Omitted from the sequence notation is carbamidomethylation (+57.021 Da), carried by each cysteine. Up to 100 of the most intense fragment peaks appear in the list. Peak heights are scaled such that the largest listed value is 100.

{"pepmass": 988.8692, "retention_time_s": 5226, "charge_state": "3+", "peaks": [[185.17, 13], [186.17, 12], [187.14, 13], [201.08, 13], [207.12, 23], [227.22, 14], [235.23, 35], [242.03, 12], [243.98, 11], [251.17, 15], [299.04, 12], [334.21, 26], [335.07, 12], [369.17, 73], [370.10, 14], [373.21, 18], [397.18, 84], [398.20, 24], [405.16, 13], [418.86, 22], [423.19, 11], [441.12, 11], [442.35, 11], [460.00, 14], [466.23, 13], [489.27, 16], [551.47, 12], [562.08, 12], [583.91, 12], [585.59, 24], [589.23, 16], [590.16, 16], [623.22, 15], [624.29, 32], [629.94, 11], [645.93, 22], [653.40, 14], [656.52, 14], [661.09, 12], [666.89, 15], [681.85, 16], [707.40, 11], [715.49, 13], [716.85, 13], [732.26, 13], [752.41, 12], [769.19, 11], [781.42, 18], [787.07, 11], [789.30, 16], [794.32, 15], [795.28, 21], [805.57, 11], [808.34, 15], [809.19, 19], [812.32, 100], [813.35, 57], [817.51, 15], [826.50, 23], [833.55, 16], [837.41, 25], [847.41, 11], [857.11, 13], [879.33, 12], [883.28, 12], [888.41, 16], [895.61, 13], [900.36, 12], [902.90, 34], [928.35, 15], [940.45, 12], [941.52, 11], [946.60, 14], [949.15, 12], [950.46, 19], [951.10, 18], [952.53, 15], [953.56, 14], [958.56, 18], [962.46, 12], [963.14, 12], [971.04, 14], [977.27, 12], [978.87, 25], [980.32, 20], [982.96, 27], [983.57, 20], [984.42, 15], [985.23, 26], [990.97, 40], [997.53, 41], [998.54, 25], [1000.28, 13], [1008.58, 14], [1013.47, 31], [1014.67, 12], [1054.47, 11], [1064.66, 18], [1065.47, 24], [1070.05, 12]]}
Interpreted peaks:
- 489.27: y4
- 715.49: y6
- 812.32: y7
- 940.45: y8
- 997.53: y9
- 624.29: y11++
- 951.10: y17++
- 902.90: y24+++
- 397.18: b4
- 623.22: b6
- 837.41: b8
- 950.46: b9
- 1013.47: b19++
- 369.17: a4
- 1064.66: y19++ or b10
- 398.20: b4 isotope
- 813.35: y7 isotope
- 998.54: y9 isotope
Top hit: DSGHPETLINLIVLSQHLGKPPEVTNR, probability 0.99
PTMs: none
Molecular formula: C130H214N38O41
Intensity explained: 33%
Backbone bonds with an ion: 12 of 26
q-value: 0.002
Protein: Coatomer subunit epsilon (Cope, O89079)
Position in protein: 246-272
Species: Mus musculus
Stretches of unproven order: D1-G3, P5-E6, T7-L8, L11-Q16, H17-L18, P22-E23, V24-R27

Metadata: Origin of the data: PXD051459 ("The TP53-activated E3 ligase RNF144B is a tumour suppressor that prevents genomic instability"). Taxon: Mus musculus. The sample: material: oncogene-expressing (E1A, HRas G12V) mouse embryonic fibroblasts; genotype: control shRNA (Renilla); medium: DMEM with 10% FBS. Protease for the digest: trypsin. Peptides were fragmented with HCD and the spectra were recorded on Orbitrap Eclipse. Fragment m/z values are accurate only to about 0.5.